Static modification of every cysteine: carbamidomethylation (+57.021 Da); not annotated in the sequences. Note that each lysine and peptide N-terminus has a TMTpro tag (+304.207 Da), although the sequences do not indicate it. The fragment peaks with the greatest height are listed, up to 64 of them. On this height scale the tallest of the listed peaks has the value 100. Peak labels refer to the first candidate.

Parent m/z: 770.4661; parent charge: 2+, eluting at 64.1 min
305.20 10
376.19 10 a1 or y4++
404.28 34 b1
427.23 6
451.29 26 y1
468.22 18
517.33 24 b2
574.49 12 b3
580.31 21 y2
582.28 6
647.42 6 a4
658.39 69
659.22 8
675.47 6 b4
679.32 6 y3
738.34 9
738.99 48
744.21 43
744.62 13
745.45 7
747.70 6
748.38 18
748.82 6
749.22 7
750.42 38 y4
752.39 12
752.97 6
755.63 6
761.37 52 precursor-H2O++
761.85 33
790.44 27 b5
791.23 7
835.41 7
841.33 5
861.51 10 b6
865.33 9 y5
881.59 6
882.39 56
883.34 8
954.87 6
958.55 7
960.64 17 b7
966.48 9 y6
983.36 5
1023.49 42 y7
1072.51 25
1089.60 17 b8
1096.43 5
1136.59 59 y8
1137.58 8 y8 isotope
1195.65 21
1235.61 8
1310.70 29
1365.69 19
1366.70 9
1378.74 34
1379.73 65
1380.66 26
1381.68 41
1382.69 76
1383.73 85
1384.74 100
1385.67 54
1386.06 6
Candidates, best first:
1) VLGTDAVEK, probability 0.99
Modified residues: only the fixed ones | Formula: C56[13C]14H120N12[15N]4O21 | Theoretical neutral mass: 1538.9165 Da | Precursor error: +0.7 ppm | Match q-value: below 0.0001 | Source protein: Branched-chain alpha-keto acid dehydrogenase, E1 component, alpha subunit (KY5_4120, A0A291QC40) | Location: 36-44 | Species: Streptomyces formicae | Precursor neutral mass: 1538.918 Da | Order not shown by the fragments: none

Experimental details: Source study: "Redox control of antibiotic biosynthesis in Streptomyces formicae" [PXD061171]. Taxonomy: Streptomyces formicae. Recorded for this sample: material: whole-cell biomass; medium: SFM agar; time: 5 days growth. The enzyme used for digestion was trypsin. The peptide ions were fragmented by CID; the mass spectrometer was Orbitrap Eclipse. Expect fragment mass errors of up to 0.5 m/z.